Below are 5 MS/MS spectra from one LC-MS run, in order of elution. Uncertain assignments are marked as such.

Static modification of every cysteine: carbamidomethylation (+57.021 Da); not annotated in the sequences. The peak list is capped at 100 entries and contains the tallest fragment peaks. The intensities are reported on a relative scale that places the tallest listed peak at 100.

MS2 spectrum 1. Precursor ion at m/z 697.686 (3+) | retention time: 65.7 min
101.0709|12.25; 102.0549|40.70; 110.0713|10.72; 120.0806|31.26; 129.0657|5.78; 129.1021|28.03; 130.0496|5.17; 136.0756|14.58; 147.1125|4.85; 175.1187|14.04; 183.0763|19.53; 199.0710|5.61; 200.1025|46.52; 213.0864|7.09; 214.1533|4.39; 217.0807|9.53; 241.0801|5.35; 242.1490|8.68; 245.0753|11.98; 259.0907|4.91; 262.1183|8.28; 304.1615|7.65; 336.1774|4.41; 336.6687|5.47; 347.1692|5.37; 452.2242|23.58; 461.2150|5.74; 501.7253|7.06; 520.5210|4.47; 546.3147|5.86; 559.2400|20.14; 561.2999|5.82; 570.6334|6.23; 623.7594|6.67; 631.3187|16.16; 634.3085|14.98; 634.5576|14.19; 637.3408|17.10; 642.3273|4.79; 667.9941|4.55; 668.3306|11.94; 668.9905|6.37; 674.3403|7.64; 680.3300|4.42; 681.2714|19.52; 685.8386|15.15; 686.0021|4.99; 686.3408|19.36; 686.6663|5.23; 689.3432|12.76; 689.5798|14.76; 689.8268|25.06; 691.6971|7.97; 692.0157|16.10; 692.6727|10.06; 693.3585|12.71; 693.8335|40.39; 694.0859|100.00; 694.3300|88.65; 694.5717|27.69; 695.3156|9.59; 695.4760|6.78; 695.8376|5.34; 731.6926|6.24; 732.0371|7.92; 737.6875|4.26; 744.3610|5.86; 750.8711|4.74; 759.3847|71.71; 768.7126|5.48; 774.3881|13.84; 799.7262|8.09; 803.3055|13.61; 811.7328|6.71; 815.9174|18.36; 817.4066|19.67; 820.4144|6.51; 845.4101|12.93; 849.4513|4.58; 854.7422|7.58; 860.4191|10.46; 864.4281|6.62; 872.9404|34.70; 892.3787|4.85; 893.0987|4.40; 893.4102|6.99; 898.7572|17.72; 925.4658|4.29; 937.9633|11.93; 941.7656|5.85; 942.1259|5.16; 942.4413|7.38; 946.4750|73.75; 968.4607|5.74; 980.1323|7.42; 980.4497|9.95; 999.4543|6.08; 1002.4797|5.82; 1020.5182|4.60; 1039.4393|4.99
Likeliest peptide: AQFNIFSKRPTFSN[Deamidated]GYGR [95%]
Modified residues: deamidation on N14 | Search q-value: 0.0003
Ions assigned: imm Q = 101.0709, imm F = 120.0806, imm Y = 136.0756, y1 = 175.1187, b2-NH3 = 183.0763, b2 = 200.1025, b3 = 347.1692, y4 = 452.2242, b4 = 461.2150, y16(3+) = 631.3187, b11-NH3(2+) = 637.3408, y11(2+) = 642.3273, y12(2+) = 685.8386, y12(2+) iso1 = 686.3408, y13-NH3(2+) = 750.8711, y13(2+) = 759.3847, y14(2+) = 815.9174, b14(2+) = 820.4144, y15-NH3(2+) = 864.4281, y15(2+) = 872.9404, y16-NH3(2+) = 937.9633, y16(2+) = 946.4750, y9 = 999.4543

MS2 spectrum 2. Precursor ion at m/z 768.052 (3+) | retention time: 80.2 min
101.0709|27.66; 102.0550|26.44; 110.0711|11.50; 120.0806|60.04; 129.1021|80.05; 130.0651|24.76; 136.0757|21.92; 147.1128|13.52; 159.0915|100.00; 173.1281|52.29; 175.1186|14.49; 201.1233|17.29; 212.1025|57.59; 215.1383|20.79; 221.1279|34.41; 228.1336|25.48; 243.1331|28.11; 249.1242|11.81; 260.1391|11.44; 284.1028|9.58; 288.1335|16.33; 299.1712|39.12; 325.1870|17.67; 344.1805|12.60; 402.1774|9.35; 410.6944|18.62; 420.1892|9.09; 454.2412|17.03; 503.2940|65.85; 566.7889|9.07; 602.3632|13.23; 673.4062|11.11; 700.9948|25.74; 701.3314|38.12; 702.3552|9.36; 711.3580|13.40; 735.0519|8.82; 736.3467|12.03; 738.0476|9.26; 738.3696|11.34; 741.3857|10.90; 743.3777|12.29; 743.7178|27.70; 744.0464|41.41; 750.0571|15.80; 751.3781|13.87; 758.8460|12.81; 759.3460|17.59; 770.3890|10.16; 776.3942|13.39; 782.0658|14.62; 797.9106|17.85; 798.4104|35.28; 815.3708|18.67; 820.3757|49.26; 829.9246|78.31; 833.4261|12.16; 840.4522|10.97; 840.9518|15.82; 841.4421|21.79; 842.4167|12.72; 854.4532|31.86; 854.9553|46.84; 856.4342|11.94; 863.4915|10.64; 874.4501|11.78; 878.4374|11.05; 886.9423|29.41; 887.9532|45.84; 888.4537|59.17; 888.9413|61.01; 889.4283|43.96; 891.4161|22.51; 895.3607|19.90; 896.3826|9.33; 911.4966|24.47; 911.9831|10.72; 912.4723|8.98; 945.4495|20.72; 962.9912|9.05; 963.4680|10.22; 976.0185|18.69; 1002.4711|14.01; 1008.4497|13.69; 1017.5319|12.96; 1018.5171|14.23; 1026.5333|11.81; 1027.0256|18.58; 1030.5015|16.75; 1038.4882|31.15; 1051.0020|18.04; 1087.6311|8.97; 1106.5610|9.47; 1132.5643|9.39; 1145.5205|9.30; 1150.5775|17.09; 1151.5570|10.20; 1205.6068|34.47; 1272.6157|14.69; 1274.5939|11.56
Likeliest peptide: TFQSTADKGLTIFAPNDEAFK isolated at M+1 [90%]
Modified residues: none | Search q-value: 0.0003
Ions assigned: imm Q = 101.0709, imm E = 102.0550, imm F = 120.0806, y1-H2O = 129.1021, y1 = 147.1128, a2 = 221.1279, b2 = 249.1242, y7-NH3(2+) = 402.1774, y7(2+) = 410.6944, b11-H2O(2+) = 566.7889, b14(2+) = 741.3857, y7 = 820.3757, y15(2+) = 833.4261, y8 = 891.4161, y18(2+) = 962.9912, y19-NH3(2+) = 1018.5171, y19(2+) = 1027.0256, y9 = 1038.4882, b11-H2O = 1132.5643, b11 = 1150.5775, y10 = 1151.5570

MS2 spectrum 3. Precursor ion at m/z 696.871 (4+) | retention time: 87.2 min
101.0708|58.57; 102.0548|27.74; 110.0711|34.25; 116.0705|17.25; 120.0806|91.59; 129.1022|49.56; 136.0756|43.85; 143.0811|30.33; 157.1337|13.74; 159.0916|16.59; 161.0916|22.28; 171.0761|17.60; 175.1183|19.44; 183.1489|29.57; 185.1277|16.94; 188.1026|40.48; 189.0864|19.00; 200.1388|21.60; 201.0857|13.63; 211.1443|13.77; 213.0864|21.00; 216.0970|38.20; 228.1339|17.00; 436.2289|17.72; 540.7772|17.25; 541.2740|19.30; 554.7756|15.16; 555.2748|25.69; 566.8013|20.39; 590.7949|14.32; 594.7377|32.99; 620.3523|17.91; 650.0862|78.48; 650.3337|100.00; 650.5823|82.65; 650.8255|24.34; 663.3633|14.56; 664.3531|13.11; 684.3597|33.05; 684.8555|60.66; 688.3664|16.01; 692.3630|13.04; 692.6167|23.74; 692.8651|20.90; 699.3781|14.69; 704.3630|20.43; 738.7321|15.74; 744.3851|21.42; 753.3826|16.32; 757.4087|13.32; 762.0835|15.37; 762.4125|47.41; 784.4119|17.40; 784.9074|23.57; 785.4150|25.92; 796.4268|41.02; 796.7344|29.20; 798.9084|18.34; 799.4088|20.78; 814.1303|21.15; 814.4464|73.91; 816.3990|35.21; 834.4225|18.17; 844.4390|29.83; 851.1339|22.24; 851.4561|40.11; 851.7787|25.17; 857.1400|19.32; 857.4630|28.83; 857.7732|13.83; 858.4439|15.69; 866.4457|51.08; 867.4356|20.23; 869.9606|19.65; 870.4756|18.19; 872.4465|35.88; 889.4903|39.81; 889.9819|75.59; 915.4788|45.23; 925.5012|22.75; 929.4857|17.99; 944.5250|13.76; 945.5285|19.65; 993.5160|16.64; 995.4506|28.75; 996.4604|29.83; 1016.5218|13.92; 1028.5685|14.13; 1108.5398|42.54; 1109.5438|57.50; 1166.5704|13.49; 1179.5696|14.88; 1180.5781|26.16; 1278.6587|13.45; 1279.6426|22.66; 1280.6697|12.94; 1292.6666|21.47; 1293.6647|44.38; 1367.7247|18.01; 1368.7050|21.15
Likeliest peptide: NTQGVAGLGHAPISLPN[Deamidated]QLASHFGLQR [70%] or NTQGVAGLGHAPISLPNQ[Deamidated]LASHFGLQR [25%]
The doubt is over which residue is modified.
Ions assigned (best match): imm Q = 101.0708, imm H = 110.0711, imm F = 120.0806, y1 = 175.1183, a2 = 188.1026, b2 = 216.0970, int GVA = 228.1339, y5 = 620.3523, y12(2+) = 684.8555, parent-H2O(4+) = 692.3630, parent-NH3(4+) = 692.6167, parent-NH3(4+) iso1 = 692.8651, y21(3+) = 738.7321, y6 = 757.4087, y22(3+) = 762.4125, y14(2+) = 784.9074, y14(2+) iso1 = 785.4150, y24(3+) = 814.4464, y7 = 844.4390, y25(3+) = 857.1400, b18-H2O(2+) = 869.9606, y16(2+) = 889.9819, y8 = 915.4788, y17(2+) = 925.5012, y9 = 1028.5685, y12 = 1368.7050

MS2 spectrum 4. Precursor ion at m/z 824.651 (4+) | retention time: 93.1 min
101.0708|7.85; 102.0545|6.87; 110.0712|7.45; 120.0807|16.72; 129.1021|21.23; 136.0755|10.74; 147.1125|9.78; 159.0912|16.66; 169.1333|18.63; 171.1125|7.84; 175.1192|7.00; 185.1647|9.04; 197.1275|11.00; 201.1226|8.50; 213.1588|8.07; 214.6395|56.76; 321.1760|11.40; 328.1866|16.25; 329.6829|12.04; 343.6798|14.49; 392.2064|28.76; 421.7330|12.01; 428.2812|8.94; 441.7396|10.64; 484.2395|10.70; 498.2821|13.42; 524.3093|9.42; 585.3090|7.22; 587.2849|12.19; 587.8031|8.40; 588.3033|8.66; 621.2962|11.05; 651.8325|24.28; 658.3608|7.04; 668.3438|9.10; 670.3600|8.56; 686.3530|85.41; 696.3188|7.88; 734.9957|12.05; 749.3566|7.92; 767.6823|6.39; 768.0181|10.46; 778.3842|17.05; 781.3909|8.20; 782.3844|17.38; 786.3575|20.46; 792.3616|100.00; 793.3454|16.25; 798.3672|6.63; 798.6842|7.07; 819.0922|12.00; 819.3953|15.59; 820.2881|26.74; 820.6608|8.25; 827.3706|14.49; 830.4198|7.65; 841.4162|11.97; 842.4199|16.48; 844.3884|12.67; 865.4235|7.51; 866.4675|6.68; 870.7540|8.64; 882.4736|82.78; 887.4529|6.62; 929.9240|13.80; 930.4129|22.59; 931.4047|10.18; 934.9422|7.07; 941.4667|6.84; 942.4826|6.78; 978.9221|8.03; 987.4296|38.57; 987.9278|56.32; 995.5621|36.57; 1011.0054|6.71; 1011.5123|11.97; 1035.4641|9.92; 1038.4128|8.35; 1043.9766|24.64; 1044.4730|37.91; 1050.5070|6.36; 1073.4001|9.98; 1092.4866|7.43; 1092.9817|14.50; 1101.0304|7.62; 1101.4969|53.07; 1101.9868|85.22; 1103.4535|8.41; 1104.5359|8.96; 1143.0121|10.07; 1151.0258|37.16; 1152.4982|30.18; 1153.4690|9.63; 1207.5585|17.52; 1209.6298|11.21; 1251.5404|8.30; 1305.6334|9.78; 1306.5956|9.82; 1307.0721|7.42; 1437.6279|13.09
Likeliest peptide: TPLM[Oxidation]QVPVLVDLN[Deamidated]GNHLWVNCEQHYSSK [60%] or TP[Oxidation]LMQVPVLVDLNGN[Deamidated]HLWVNCEQHYSSK [20%] or TPLM[Oxidation]QVPVLVDLNGN[Deamidated]HLWVNCEQHYSSK [15%]
The doubt is over which residue is modified.
Ions assigned (best match): imm Q = 101.0708, imm E = 102.0545, imm H = 110.0712, y1-H2O = 129.1021, imm Y = 136.0755, y1 = 147.1125, imm W = 159.0912, a2 = 171.1125, y3 = 321.1760, int LVD = 328.1866, y4 = 484.2395, int PVLVD = 524.3093, int PLM[Oxidation]QV = 585.3090, b5 = 587.2849, y5 = 621.2962, a6 = 658.3608, b6-H2O = 668.3438, b6 = 686.3530, y17(3+) = 696.3188, y6 = 749.3566, y19(3+) = 767.6823, y19(3+) iso1 = 768.0181, y13(2+) = 844.3884, y22(3+) = 870.7540, b8 = 882.4736, y15(2+) = 929.9240, y16-NH3(2+) = 978.9221, y16(2+) = 987.4296, y16(2+) iso1 = 987.9278, b9 = 995.5621, y17-NH3(2+) = 1035.4641, y8 = 1038.4128, y17(2+) = 1043.9766, y17(2+) iso1 = 1044.4730, b27(3+) = 1050.5070, y18-H2O(2+) = 1092.4866, y18-NH3(2+) = 1092.9817, y18(2+) = 1101.4969, y19(2+) = 1151.0258, y20(2+) = 1207.5585, y10 = 1251.5404, y22(2+) = 1305.6334, y11 = 1437.6279

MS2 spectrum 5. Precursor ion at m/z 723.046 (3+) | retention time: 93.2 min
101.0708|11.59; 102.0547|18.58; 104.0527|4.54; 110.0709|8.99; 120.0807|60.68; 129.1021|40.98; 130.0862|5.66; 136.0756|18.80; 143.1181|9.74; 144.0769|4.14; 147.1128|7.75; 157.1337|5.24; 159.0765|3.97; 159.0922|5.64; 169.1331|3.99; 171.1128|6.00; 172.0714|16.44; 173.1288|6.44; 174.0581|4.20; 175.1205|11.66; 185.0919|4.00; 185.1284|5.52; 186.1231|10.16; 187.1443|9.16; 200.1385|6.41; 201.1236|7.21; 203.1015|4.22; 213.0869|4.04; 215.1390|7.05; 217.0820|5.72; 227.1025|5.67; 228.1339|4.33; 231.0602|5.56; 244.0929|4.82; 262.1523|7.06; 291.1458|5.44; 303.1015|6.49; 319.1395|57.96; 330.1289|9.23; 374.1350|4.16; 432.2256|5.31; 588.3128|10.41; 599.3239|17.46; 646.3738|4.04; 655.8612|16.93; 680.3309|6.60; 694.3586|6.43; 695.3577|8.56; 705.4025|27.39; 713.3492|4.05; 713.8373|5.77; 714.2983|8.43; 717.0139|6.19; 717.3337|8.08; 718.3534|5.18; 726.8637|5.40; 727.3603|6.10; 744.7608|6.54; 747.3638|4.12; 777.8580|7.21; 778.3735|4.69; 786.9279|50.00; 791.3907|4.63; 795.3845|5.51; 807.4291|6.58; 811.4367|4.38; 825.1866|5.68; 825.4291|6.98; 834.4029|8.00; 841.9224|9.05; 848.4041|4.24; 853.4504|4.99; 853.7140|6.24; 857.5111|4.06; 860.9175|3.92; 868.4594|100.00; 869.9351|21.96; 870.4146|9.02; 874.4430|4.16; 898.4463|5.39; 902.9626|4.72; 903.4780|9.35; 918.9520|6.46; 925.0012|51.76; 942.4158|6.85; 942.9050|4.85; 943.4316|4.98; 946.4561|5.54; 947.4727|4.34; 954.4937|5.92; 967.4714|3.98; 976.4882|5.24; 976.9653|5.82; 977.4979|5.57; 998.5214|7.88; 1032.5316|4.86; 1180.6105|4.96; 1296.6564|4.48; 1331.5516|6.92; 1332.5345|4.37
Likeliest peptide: NGFIYYVLPAIRGN[Deamidated]GGGIER [70%]
Ions assigned: imm E = 102.0547, imm F = 120.0807, imm Y = 136.0756, int GI-CO = 143.1181, a2 = 144.0769, int AI-CO = 157.1337, int GI = 171.1128, b2 = 172.0714, y1 = 175.1205, int AI = 185.1284, int GGI = 228.1339, a3 = 291.1458, b3 = 319.1395, b4 = 432.2256, y6 = 588.3128, y12(2+) = 599.3239, y13(2+) = 655.8612, y14(2+) = 705.4025, y15(2+) = 786.9279, y16(2+) = 868.4594, y9-H2O = 898.4463, y17(2+) = 925.0012, y18(2+) = 998.5214, y12-NH3 = 1180.6105

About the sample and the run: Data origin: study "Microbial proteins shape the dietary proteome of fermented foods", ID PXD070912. Sample details: material: tempeh; extract: SDS lysate, S-Trap tryptic peptides. Digestion of the proteins employed trypsin. Fragmentation by HCD; spectra measured on Orbitrap Exploris 480.